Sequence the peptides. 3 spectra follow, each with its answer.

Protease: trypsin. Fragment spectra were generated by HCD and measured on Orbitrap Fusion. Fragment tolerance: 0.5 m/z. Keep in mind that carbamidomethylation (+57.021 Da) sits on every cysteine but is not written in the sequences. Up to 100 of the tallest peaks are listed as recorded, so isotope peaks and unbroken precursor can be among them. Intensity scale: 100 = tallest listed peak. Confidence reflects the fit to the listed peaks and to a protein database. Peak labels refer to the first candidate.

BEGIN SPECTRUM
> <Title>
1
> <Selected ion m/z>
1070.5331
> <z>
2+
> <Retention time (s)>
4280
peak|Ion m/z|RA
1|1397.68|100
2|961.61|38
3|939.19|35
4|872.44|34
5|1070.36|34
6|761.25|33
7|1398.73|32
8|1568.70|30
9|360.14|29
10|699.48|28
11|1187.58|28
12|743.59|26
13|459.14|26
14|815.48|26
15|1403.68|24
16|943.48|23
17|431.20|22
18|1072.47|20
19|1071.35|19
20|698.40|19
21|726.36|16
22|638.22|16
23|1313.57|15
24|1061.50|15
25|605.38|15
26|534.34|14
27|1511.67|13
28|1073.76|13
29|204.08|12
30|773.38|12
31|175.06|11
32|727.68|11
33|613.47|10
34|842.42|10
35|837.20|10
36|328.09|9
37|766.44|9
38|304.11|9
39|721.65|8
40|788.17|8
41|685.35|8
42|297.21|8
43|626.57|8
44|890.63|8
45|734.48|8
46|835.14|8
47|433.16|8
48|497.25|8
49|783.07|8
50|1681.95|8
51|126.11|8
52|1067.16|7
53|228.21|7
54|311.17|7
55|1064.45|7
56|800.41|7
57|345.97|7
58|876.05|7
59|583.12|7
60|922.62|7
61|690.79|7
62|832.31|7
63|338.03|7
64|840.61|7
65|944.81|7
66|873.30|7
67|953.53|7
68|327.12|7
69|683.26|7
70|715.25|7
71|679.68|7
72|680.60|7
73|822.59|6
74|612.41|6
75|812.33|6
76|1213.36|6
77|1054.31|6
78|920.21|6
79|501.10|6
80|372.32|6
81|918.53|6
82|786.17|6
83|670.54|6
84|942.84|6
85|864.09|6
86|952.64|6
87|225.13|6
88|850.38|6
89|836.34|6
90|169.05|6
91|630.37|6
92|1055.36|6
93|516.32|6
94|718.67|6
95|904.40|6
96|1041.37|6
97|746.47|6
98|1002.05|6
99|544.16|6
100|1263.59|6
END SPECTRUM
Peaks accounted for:
175.06: y1+
304.11: y2+
360.14: b3+
431.20: a4+
433.16: y3+
459.14: b4+
516.32: y4-H2O+
534.34: y4+
605.38: y5+
699.48: y13++
726.36: b7-NH3+
812.33: a8+
815.48: y7+
872.44: y8+
873.30: y8+ iso1
943.48: y9+
953.53: b9+
1061.50: precursor-H2O++
1187.58: y11+
1397.68: y13+
1398.73: y13+ iso1
1511.67: y14+
1568.70: y15+
1681.95: y16+
Top candidate: IMDVLGNPIDEAGPIATEER (99%)
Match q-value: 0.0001

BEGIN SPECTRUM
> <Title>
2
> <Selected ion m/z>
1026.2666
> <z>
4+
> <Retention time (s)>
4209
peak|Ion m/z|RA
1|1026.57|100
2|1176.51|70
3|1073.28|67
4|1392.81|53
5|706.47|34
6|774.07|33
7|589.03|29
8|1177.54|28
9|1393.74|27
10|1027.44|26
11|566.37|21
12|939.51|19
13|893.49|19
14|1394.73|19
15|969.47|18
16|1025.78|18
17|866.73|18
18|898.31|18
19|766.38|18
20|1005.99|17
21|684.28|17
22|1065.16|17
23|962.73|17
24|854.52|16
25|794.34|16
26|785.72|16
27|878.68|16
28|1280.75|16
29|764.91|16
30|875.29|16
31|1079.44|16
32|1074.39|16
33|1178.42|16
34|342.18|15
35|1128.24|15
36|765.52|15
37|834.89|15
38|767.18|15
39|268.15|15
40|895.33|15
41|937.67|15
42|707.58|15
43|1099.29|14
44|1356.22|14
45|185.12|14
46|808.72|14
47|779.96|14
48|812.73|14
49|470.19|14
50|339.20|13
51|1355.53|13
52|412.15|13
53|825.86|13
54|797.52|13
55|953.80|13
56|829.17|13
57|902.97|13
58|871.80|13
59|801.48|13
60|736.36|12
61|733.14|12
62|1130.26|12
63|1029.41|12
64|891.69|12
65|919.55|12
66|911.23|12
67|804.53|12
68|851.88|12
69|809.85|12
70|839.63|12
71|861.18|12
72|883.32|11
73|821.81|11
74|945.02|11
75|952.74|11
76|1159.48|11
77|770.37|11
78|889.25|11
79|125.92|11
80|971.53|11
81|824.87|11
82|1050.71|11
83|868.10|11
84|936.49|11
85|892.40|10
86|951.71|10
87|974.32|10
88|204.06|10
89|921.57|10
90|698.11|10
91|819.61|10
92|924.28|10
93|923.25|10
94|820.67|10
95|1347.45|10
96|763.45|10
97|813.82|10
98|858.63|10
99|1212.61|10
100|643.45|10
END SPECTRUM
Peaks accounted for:
185.12: a2+
342.18: b3+
589.03: y10++
765.52: y7+
774.07: b16++
854.52: b8+
893.49: y8+
951.71: b9+
1050.71: b10+
1073.28: y20++
1079.44: y9+
1159.48: y34+++ or y10-NH3+
1176.51: y10+
1177.54: y10+ iso1
1392.81: b14+
1393.74: b14+ iso1
Top candidate: IVEVDAARPVDGGLPGIAVQPGVTDGLNSQPWQSSNNMGR (90%)
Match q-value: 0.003

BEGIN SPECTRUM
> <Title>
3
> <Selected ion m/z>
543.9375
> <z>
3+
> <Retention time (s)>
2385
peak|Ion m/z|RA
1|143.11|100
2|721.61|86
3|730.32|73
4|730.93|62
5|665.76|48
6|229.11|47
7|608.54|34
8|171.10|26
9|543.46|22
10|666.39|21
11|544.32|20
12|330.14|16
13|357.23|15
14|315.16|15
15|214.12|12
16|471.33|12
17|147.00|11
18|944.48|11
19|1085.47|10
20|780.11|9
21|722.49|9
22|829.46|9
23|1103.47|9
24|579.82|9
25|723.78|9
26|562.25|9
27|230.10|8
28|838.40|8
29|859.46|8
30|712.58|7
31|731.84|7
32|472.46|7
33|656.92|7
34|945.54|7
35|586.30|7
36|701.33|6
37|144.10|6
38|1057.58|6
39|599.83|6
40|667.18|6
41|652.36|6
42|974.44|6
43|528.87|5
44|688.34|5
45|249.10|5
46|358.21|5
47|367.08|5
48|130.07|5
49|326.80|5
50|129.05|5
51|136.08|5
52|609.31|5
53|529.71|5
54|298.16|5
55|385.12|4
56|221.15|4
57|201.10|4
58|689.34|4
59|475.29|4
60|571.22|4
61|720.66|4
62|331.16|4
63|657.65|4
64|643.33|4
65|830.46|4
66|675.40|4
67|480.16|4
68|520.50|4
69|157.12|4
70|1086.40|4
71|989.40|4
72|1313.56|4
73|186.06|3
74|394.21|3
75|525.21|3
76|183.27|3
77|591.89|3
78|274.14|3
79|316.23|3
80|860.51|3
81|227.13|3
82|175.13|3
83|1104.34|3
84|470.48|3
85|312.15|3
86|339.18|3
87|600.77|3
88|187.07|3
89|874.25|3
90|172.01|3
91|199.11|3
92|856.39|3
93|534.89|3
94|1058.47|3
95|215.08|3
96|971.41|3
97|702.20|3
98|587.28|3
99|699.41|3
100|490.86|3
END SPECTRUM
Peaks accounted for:
129.05: y1-H2O+
130.07: y1-NH3+
143.11: a2+
147.00: y1+
171.10: b2+
357.23: y3+
358.21: y3+ iso1
471.33: y4+
579.82: y10++
586.30: y5+
587.28: y5+ iso1
608.54: y11++
665.76: y12++
701.33: y6+
702.20: y6+ iso1
730.32: y13++
780.11: y14++
829.46: y7+
830.46: y7+ iso1
944.48: y8+
945.54: y8+ iso1
1057.58: y9+
1058.47: y9+ iso1
Top candidate: AVEDGTLDKDDNPLK (99%)
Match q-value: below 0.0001